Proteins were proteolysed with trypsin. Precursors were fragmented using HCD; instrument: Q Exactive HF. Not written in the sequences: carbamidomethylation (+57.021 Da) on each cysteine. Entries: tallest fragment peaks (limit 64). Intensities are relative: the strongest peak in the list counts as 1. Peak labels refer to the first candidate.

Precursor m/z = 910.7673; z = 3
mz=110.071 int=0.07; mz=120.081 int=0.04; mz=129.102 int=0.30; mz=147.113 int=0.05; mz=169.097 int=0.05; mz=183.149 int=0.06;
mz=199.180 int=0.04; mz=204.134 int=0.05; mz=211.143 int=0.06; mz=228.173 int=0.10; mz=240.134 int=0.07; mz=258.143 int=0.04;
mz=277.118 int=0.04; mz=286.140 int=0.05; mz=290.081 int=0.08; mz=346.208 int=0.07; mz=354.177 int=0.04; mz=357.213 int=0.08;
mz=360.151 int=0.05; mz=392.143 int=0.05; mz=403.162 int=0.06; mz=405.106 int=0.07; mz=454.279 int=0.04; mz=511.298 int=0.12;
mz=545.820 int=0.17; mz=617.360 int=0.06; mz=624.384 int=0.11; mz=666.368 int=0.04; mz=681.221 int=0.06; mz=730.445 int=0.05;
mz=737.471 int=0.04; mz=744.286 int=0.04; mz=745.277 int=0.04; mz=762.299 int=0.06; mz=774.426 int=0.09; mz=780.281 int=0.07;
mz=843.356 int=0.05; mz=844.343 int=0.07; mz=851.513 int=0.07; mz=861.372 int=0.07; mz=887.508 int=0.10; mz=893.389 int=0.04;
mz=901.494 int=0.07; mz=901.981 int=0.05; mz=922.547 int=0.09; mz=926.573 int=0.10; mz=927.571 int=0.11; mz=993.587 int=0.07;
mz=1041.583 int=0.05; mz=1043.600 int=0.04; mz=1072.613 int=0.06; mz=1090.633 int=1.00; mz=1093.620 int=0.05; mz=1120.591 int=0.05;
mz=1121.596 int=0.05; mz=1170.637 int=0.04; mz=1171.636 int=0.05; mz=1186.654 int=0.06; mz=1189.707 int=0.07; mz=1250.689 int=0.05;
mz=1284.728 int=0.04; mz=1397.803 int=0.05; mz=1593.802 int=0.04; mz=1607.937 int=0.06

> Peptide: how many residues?
25 amino acid residues.

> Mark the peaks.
{"1090.633": "y11", "129.102": "y1-H2O", "545.820": "y11^2", "511.298": "y5", "624.384": "y6", "922.547": "y9", "290.081": "int(CE)", "110.071": "Imm-H", "844.343": "b8-NH3", "851.513": "y8", "240.134": "int(PAA)", "405.106": "int(EDC)", "1189.707": "y12", "993.587": "y10", "861.372": "b8", "762.299": "b7", "403.162": "int(CEL)", "169.097": "int(PA)", "360.151": "b4", "204.134": "y2", "392.143": "int(FED)", "843.356": "b8-H2O", "147.113": "y1", "744.286": "b7-H2O", "120.081": "Imm-F", "1593.802": "y15", "454.279": "y4", "277.118": "int(FE)", "737.471": "y7", "354.177": "int(PAAN)", "745.277": "b7-NH3"}

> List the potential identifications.
#1 GSNTCELVFEDCEVPAANILGHLGK - 99%

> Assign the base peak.
m/z 1090.633 is y11: the last 11 residues (PAANILGHLGK), charge 1+.

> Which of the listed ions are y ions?
y1, y2, y4, y5, y6, y7, y8, y9, y10, y11, y12 and y15.

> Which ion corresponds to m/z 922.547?
At m/z 922.547: y9, corresponding to the last 9 residues (ANILGHLGK), charge 1+.

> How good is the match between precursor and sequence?
Taking 910.7669 as the calculated m/z, the error equals +0.4 ppm.